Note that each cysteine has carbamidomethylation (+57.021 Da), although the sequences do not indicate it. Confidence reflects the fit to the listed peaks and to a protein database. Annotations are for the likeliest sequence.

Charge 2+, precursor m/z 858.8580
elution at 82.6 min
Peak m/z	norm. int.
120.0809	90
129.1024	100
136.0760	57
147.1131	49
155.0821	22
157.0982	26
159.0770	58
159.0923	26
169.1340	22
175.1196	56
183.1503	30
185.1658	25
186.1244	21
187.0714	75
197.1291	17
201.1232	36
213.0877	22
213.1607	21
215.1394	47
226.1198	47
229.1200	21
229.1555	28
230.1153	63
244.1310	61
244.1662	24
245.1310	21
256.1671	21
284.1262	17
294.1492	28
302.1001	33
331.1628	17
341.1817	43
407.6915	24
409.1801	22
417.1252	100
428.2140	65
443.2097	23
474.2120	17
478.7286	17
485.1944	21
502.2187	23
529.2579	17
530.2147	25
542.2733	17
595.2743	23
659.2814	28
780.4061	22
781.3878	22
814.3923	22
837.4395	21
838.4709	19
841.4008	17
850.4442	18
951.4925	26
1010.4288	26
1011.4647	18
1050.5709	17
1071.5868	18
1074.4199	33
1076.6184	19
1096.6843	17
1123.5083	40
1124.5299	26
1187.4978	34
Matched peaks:
- 129.1024: y1-H2O
- 136.0760: imm Y
- 147.1131: y1
- 159.0770: a2
- 159.0923: imm W
- 187.0714: b2
- 294.1492: y2
- 302.1001: b3
- 409.1801: y3
- 417.1252: b4
- 502.2187: a5
- 530.2147: b5
- 595.2743: y5-CH4SO
- 659.2814: y5
- 1010.4288: y8-CH4SO
- 1074.4199: y8
- 1123.5083: y9-CH4SO
- 1187.4978: y9
Assignment: DADDILNDWSYDM[+15.9949]K
Chance of being right: 99%
Other candidates: none found
Chemical formula: C73H105N17O29S
Error: +1.7 ppm
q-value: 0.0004
Observed mass: 1715.701 Da

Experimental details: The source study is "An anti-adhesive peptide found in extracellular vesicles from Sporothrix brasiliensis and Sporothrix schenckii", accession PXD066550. The sample was obtained from Sporothrix sp. Protein digestion was performed with trypsin. Mass spectrometer: Orbitrap Exploris 480. Fragmentation method: HCD.